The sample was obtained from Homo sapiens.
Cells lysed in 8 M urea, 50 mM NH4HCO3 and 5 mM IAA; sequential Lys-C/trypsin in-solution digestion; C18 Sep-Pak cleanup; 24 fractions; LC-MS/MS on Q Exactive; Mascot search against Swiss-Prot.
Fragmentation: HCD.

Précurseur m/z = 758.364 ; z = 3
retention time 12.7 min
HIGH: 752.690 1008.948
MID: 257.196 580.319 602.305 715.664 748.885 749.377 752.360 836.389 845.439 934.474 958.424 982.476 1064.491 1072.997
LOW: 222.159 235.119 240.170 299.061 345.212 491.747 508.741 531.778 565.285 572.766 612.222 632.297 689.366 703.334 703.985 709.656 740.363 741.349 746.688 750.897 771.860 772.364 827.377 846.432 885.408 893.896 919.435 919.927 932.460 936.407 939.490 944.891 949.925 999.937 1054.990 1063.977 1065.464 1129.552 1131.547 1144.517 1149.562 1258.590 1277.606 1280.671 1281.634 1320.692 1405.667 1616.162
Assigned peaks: 240.170 b2-NH3; 257.196 b2; 345.212 y3; 491.747 y8++; 565.285 y9++; 572.766 b9++; 602.305 b5; 703.334 y11++; 715.664 y17+++; 752.360 precursor-H2O+++; 752.690 precursor-NH3+++; 771.860 y12++; 827.377 b13-H2O++; 836.389 b13++; 845.439 y7; 893.896 y14++; 949.925 y15-NH3++; 958.424 y15++; 982.476 y8; 999.937 y16-H2O++; 1008.948 y16++; 1054.990 b17-H2O++; 1063.977 b17++; 1064.491 y17-NH3++; 1072.997 y17++; 1129.552 y9; 1144.517 b9; 1258.590 y10; 1405.667 y11
ID: KKTEDEHFEFHSRPC(+57.02)PTK
Estimated confidence: very high
Other contenders: none
Elemental formula: C99H149N29O31S
Calculated monoisotopic mass: 2272.0695 Da
Intensity explained: 67%
Neutral mass: 2272.070 Da